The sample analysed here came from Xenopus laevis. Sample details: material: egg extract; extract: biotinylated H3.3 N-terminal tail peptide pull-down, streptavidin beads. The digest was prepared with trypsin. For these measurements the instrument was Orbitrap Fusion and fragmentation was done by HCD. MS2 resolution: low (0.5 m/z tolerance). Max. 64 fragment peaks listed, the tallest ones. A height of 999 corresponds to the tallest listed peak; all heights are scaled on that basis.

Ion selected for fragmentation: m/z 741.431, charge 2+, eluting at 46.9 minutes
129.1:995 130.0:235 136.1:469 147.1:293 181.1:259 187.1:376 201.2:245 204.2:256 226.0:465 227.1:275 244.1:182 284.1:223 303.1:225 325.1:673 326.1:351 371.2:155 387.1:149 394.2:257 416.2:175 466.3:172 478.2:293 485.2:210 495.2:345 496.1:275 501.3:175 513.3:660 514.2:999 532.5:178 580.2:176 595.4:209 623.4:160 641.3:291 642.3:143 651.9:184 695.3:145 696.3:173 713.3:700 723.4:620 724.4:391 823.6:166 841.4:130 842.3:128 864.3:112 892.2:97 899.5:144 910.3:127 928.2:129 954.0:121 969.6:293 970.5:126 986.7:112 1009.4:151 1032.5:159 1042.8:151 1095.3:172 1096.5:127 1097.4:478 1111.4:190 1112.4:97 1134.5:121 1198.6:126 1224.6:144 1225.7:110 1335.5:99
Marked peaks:
y1 147.1
y2 204.2
y3 303.1
y4 416.2
y5 513.3
y6 641.3
y11 1224.6
b3 371.2
b7 841.4
b8 969.6
b8^2+ 485.2
y1-18 129.1
y2-17 187.1
y5-18 495.2
y6-18 623.4
y7-17 723.4
y6 isotope 642.3
b8 isotope 970.5
y11 isotope 1225.7
Call: KELEEIVQPIVGK
Est. probability: 0.99
Lower-ranked matches: none
PTMs: none
Intensity explained: 34%
Cleavages seen: 8 of 12
Order not fixed by the main ion series: K1-E2, E4-V7